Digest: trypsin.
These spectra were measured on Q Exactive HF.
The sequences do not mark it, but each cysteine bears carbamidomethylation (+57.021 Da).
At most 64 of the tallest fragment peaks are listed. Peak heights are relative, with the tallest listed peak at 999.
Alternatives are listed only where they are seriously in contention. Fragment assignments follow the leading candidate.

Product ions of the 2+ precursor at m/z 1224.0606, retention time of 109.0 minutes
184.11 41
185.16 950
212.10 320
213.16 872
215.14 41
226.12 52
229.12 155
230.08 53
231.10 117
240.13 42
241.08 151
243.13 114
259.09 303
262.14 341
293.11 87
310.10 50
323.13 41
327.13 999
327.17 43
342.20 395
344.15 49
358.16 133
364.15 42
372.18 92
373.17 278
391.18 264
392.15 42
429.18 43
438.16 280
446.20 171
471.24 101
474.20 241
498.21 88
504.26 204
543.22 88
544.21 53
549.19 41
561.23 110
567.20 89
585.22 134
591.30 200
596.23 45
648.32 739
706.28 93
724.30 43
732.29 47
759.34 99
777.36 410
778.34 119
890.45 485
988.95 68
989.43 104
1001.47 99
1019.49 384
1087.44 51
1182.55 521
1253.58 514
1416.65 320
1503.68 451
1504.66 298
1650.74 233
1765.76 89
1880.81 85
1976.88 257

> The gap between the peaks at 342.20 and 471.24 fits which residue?
The spacing of 129.04 matches glutamate (E), whose residue mass is 129.04.

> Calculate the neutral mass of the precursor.
(m/z − 1.00728) × 2 = 2446.107 Da.

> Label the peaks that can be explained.
mz,ion
262.14,y2 +DK
391.18,y3 +E
504.26,y4 +I
591.30,y5 +S
648.32,y6 +G
777.36,y7 +E
890.45,y8 +L
1019.49,y9 +E
1182.55,y10 +Y
1253.58,y11 +A
1416.65,y12 +Y
1503.68,y13 +S
1650.74,y14 +F
1765.76,y15 +D
1976.88,y17 +PN
988.95,y17^2
213.16,b2 +LV
342.20,b3 +E
471.24,b4 +E
373.17,y3-H2O
759.34,y7-H2O
1001.47,y9-H2O
185.16,a2
184.11,PN-CO internal
212.10,PN internal
215.14,EL-CO internal
229.12,VE internal
230.08,ND internal
231.10,EE-CO internal
241.08,EE-H2O internal
243.13,EL internal
259.09,EE internal
293.11,YE internal
327.13,PND internal
358.16,VEE internal
364.15,AYE internal
372.18,ELE internal
474.20,PNDF internal
561.23,PNDFS internal

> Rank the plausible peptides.
* LVEEPNDFSYAYELEGSIEDK [near certain]

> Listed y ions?
y2, y3, y4, y5, y6, y7, y8, y9, y10, y11, y12, y13, y14, y15 and y17.

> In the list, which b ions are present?
b2, b3 and b4.